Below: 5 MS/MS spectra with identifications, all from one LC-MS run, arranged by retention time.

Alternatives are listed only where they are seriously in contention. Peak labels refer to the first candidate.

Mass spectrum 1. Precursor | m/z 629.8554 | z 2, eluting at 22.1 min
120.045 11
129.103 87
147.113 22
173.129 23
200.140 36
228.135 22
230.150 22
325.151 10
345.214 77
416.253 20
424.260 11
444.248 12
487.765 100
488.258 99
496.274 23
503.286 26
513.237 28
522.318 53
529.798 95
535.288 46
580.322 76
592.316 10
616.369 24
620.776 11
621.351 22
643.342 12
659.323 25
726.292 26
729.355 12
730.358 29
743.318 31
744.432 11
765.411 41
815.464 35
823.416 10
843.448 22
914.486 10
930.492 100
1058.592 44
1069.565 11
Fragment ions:
- 147.113: y1 +K
- 345.214: y3 +PT
- 416.253: y4 +A
- 503.286: y5 +S
- 616.369: y6 +L
- 744.432: y7 +Q
- 815.464: y8 +A
- 930.492: y9 +D
- 1058.592: y10 +K
- 529.798: y10 2+
- 580.322: y11 2+ +T
- 444.248: b4
- 643.342: b6 +AQ
- 914.486: b9 +LSA
- 129.103: y1-H2O
- 230.150: y2-H2O
- 173.129: a2
- 621.351: prec-NH3 2+
Top candidate: VTKDAQLSAPTK 99%
Molecular formula: C54H95N15O19
Mass error: +2.7 ppm
Precursor neutral mass: 1257.696 Da

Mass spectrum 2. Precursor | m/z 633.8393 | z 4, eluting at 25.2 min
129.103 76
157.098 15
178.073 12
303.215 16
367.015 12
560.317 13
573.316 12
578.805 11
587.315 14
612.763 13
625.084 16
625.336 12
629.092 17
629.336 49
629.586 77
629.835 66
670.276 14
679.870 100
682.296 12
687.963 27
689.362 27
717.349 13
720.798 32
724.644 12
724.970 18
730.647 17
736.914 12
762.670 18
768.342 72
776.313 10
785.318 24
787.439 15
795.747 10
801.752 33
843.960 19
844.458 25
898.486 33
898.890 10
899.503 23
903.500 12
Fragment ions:
- 303.215: y2 +KR
- 560.317: y4 +QE
- 689.362: y5 +E
- 903.500: y7 +TI
- 679.870: y11 2+
- 843.960: y14 2+ +NTL
- 801.752: y20 3+
- 717.349: b6
- 587.315: b10 2+
- 899.503: y15-NH3 2+
- 578.805: b10-NH3 2+
- 629.092: prec-H2O 4+
- 629.336: prec-NH3 4+
- 844.458: prec 3+
- 629.586: prec-NH3 4+ isotope
- 629.835: prec-NH3 4+ 2nd isotope
Top candidate: KTETQEKNTLPTKETIEQEKR as its M+1 isotope 90%
Molecular formula: C106H183N31O40
Precursor neutral mass: 2531.328 Da (M+1 peak)

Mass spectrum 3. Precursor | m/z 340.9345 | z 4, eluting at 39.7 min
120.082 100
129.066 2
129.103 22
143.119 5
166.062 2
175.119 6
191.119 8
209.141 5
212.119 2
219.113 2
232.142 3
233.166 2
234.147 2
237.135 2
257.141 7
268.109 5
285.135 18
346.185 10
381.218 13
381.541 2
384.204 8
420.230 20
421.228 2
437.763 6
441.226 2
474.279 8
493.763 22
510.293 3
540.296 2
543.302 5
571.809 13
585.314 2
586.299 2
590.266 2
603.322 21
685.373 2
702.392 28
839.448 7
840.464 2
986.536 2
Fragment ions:
- 175.119: y1 +R
- 232.142: y2 +G
- 346.185: y3 +N
- 474.279: y4 +K
- 603.322: y5 +E
- 702.392: y6 +V
- 839.448: y7 +H
- 420.230: y7 2+
- 493.763: y8 2+ +F
- 543.302: y9 2+ +V
- 571.809: y10 2+ +G
- 381.541: y10 3+
- 219.113: b2 +FA
- 585.314: y5-H2O
- 586.299: y5-NH3
- 685.373: y6-NH3
- 191.119: a2
- 129.066: int. AG
- 209.141: int. HV-CO
- 237.135: int. HV
- 257.141: int. FH-CO
- 285.135: int. FH
- 384.204: int. VFH
- 441.226: int. GVFH
- 120.082: F immonium
Top candidate: FAGVFHVEKNGR 99%
Molecular formula: C62H93N19O16
Mass error: +3.0 ppm
Precursor neutral mass: 1359.709 Da

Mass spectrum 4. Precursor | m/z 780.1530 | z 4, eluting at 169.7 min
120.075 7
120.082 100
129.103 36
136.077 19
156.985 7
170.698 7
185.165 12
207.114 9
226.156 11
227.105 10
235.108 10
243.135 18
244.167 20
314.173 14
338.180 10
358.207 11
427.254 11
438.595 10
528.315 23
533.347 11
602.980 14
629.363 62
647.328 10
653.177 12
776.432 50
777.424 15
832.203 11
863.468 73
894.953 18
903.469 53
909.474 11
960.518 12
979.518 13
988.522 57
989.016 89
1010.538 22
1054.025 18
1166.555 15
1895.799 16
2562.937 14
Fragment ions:
- 244.167: y2 +PK
- 358.207: y3 +N
- 528.315: y5 +GL
- 629.363: y6 +T
- 776.432: y7 +F
- 863.468: y8 +S
- 1010.538: y9 +F
- 243.135: b2 +LE
- 314.173: b3 +A
- 427.254: b4 +L
- 903.469: b16 2+
- 988.522: b18 2+ +IG
- 1054.025: b19 2+ +M
- 129.103: y1-H2O
- 226.156: y2-H2O
- 647.328: y12-H2O 2+
- 894.953: b16-NH3 2+
- 979.518: b18-H2O 2+
- 207.114: int. FS-CO
- 235.108: int. FS
- 120.082: F immonium
- 989.016: b18 2+ isotope
Top candidate: LEALKTPGTWNHITDQIGMFSFTGLNPK as its M+1 isotope 90%
Molecular formula: C142H218N36O41S
Precursor neutral mass: 3116.583 Da (M+1 peak)

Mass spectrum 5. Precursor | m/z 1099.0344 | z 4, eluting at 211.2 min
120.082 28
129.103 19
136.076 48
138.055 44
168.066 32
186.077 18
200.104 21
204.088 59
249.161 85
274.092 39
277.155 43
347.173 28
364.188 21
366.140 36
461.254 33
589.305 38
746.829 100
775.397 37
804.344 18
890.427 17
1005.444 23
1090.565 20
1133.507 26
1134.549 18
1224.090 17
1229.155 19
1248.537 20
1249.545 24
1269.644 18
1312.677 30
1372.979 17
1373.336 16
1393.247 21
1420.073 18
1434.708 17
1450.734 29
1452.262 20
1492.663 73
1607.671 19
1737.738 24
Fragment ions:
- 461.254: y3 +WQK
- 589.305: y5 +GA
- 775.397: y6 +W
- 890.427: y7 +D
- 1005.444: y8 +D
- 1133.507: y9 +Q
- 1248.537: y10 +D
- 1492.663: y12 +PF
- 746.829: y12 2+
- 1607.671: y13 +D
- 804.344: y13 2+
- 277.155: b2 +YI
- 364.188: b3 +S
- 1393.247: b24 2+
- 1450.734: b25 2+ +D
- 1373.336: b35 3+
- 129.103: y1-H2O
- 249.161: a2
- 120.082: F immonium
- 136.076: Y immonium
- 1249.545: y10 isotope
Top candidate: YISPDQLADLYKSFIKDYPVVSIEDPFDQDDWGAWQK as its M+1 isotope 90%
Molecular formula: C205H291N45O63
Precursor neutral mass: 4392.108 Da (M+1 peak)

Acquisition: This sample is of Homo sapiens origin. Sample details: strain: MDA-MB-231 bone tropic 1833 subclone; material: conditioned medium (secretome); treatment: hypoxia (1% oxygen); time: 24 h; medium: serum-free DMEM; method: label-free. Digestion enzyme: trypsin. Precursor fragmentation: HCD.